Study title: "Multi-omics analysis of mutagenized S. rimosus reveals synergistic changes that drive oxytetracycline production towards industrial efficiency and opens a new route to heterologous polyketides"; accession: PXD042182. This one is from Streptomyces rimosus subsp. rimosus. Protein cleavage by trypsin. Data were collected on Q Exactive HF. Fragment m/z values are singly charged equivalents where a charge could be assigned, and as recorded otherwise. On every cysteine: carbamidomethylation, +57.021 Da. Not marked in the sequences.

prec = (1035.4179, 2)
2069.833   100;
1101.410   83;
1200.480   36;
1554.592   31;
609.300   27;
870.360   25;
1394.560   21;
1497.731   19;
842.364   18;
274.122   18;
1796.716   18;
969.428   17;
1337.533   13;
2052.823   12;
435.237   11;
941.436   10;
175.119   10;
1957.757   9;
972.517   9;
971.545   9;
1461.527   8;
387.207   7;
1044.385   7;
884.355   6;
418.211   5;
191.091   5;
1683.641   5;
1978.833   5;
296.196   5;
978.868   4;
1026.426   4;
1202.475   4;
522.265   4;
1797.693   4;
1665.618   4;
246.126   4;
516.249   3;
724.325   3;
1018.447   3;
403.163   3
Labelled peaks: y1 +R = 175.119, y3 +PY = 435.237, y4 +S = 522.265, y5 +S = 609.300, y6 +D = 724.325, y7 +C = 884.355, y8 +C = 1044.385, y9 +G = 1101.410, y10 +V = 1200.480, y11 +H = 1337.533, y12 +G = 1394.560, y13 +C = 1554.592, y14 +E = 1683.641, y15 +L = 1796.716, y16 2+ +C = 978.868, b2 +LC = 274.122, b3 +L = 387.207, b4 +E = 516.249, b7 +CGH = 870.360, b8 +V = 969.428, b12 = 1461.527, y3-NH3 = 418.211, y14-H2O = 1665.618, a2 = 246.126, a7 = 842.364, a8 = 941.436, precursor-H2O 2+ = 1026.426, precursor = 2069.833, int CLE = 403.163
Suggested sequence: LCLECGHVGCCDSSPYR, probability 99%
PTMs: only the fixed ones; Theoretical neutral mass: 2068.8223 Da; Matched intensity: 86%; Cleavages seen: 15 of 16; Observed mass: 2068.821 Da